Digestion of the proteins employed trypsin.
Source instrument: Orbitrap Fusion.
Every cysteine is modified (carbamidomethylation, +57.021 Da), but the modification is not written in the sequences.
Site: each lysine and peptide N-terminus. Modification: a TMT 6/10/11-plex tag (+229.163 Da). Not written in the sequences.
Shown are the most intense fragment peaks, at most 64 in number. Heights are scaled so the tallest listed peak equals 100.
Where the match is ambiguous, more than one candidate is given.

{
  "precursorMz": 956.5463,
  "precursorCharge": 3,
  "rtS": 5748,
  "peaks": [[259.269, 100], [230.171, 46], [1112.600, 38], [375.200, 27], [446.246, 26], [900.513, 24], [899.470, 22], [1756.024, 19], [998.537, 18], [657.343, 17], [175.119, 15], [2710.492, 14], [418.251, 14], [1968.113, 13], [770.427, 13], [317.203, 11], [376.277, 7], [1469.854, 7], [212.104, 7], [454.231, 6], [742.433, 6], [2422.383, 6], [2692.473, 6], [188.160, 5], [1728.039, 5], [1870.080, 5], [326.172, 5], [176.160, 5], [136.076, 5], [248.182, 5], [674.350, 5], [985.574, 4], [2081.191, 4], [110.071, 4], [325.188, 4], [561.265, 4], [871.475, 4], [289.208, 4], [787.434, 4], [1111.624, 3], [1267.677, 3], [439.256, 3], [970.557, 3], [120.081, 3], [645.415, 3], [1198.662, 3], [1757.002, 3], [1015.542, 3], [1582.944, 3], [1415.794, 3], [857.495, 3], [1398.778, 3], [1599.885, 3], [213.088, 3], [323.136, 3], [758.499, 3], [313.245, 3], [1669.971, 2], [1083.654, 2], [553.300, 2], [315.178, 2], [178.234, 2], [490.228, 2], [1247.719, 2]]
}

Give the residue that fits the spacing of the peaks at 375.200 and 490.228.
The two peaks differ by 115.028; this matches aspartate (D), residue mass 115.027.

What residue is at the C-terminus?
Arginine, i.e. R.

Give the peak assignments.
175.119 y1 +R, 375.200 y3 +AE, 490.228 y4 +D, 561.265 y5 +A, 674.350 y6 +I, 787.434 y7 +I, 900.513 y8 +L, 1015.542 y9 +D, 1112.600 y10 +P, 1469.854 y11 +K, 1582.944 y12 +L, 1669.971 y13 +S, 1757.002 y14 +S, 1870.080 y15 +I, 2422.383 y20, 317.203 b1 +S, 446.246 b2 +E, 657.343 b4 +PN, 770.427 b5 +L, 899.470 b6 +E, 998.537 b7 +V, 1111.624 b8 +I, 1198.662 b9 +S, 1398.778 b11 +SL, 1756.024 b12 +K, 1968.113 b14 +PD, 2081.191 b15 +L, 1267.677 b10-H2O, 289.208 a1, 418.251 a2, 742.433 a5, 871.475 a6, 1728.039 a12, 212.104 int. PN, 213.088 int. PD, 325.188 int. PNL, 326.172 int. PDL, 439.256 int. PDLI, 454.231 int. EPNL, 553.300 int. PNLEV, 645.415 int. SSLK, 230.171 intact tag

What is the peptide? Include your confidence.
{"SEPNLEVISSLKPDLIIADAER": "confident, 99%"}

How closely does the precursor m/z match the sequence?
Using the theoretical m/z of 956.5425, one obtains an error of +4.0 ppm.